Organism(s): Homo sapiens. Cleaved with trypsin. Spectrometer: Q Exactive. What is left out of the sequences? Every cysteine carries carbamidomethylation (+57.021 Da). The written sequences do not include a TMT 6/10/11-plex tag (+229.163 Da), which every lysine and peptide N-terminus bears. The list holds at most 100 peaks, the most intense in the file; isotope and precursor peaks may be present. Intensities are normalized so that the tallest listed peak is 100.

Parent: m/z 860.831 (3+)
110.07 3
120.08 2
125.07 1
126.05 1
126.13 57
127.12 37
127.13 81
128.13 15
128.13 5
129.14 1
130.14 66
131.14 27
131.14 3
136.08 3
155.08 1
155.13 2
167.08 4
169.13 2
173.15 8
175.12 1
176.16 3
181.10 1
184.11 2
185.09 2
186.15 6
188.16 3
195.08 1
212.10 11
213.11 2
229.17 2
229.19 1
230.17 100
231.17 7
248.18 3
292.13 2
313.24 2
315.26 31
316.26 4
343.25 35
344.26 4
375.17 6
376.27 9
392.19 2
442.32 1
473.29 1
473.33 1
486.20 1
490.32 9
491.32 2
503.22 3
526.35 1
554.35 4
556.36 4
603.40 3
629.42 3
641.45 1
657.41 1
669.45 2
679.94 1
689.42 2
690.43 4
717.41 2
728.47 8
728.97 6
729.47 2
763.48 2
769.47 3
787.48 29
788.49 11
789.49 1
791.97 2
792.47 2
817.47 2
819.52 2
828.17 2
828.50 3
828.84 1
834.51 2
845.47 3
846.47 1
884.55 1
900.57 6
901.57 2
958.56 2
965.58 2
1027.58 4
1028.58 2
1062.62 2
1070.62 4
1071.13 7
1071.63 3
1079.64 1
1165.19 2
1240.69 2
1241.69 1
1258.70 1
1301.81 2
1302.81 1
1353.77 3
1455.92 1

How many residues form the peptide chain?
The peptide has 16 residues.

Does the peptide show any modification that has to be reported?
Yes, the following: phosphorylation on S7.

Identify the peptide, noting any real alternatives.
1) IPNYQLS(+79.97)PTKLPSINK (confidence 99%)

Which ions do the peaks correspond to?
126.13: tag reporter | 127.12: tag reporter | 127.13: tag reporter | 128.13: tag reporter | 128.13: tag reporter | 129.14: tag reporter | 130.14: tag reporter | 131.14: tag reporter | 131.14: tag reporter | 136.08: immonium Y | 167.08: internal PS-H2O | 184.11: internal PN-CO | 185.09: internal PS | 212.10: internal PN | 213.11: internal PN+i | 230.17: cleaved tag | 231.17: cleaved tag+i | 292.13: internal YQ | 315.26: a1 | 316.26: a1+i | 343.25: b1 | 344.26: b1+i | 375.17: internal PNY | 376.27: y1 | 473.29: y2-NH3 | 490.32: y2 | 491.32: y2+i | 503.22: internal PNYQ | 526.35: a3 | 554.35: b3 | 556.36: internal PTK | 603.40: y3 | 629.42: y7²⁺ | 669.45: internal PTKL | 679.94: y8²⁺ | 689.42: a4 | 690.43: y4 | 717.41: b4 | 728.47: y9²⁺ | 728.97: y9²⁺+i | 729.47: y9²⁺+2i | 769.47: y5-H2O | 787.48: y5 | 788.49: y5+i | 789.49: y5+2i | 791.97: b10-H3PO4²⁺ | 792.47: b10-H3PO4²⁺+i | 817.47: a5 | 819.52: y11-H3PO4²⁺ | 828.17: precursor-H3PO4³⁺ | 828.50: precursor-H3PO4³⁺+i | 828.84: precursor-H3PO4³⁺+2i | 845.47: b5 | 846.47: b5+i | 900.57: y6 | 901.57: y6+i | 958.56: b6 | 1027.58: b7-H3PO4 | 1028.58: b7-H3PO4+i | 1070.62: y15-H3PO4²⁺ | 1071.13: y15-H3PO4²⁺+i | 1071.63: y15-H3PO4²⁺+2i | 1455.92: y9

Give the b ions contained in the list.
b1, b3, b4, b5 and b6.

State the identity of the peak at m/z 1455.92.
m/z: 1455.92 | Ion: y9 | Description: the last 9 residues (PTKLPSINK), charge 1+

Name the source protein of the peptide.
Nibrin (NBN, O60934), residues 426 to 441.

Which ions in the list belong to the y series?
y1, y2, y3, y4, y5, y6, y7, y8 and y9.